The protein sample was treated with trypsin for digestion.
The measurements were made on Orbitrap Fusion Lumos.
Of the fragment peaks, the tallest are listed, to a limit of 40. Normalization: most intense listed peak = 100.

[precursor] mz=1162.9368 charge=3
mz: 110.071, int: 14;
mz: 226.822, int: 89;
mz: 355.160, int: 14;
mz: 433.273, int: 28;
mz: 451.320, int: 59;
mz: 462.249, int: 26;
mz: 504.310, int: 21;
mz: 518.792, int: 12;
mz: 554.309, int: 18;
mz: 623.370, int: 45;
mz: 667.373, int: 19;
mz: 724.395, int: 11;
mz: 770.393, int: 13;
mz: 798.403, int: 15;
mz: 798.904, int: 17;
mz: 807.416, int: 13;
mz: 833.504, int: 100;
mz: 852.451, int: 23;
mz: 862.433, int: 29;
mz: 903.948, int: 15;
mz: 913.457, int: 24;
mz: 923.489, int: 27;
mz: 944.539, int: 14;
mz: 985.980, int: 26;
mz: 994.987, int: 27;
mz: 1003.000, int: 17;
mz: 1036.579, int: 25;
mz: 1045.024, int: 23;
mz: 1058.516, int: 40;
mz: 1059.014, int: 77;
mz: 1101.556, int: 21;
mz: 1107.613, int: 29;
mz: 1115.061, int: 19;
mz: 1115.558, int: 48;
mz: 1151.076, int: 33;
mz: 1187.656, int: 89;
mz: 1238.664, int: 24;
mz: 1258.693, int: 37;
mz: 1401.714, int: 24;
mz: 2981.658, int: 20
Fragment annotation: y1 +K[+304.2071] (451.320) | y3 +GD (623.370) | y5 +PL (833.504) | y8 +PEQ (1187.656) | y9 +A (1258.693) | b1 +[+304.2071]-Q (433.273) | b2 +A (504.310) | b3 +Y (667.373) | b4 +G (724.395) | b5 +Q (852.451) | b6 +A (923.489) | b7 +L (1036.579) | b8 +A (1107.613) | b9 +M (1238.664) | b10 +Y (1401.714) | b12(2+) +HG (798.403) | b13(2+) +Q (862.433) | b16(2+) +TYQ (1058.516) | b17(2+) +I (1115.061) | y6-NH3 (944.539) | b14-H2O(2+) (903.948) | b15-NH3(2+) (985.980) | PEQ internal (355.160) | immonium H (110.071) | b12(2+) iso1 (798.904) | b16(2+) iso1 (1059.014) | b17(2+) iso1 (1115.558)
Candidate: [+304.2071]-QAYGQALAMYHGQTYQIAPEQPLGDK[+304.2071]
Probability: 99%
Modified residues: a TMTpro tag on the N-terminus and a TMTpro tag on K26; Intensity explained: 72%; Order not shown by the fragments: H11-G12, T14-Q16, P19-Q21, P22-L23, G24-D25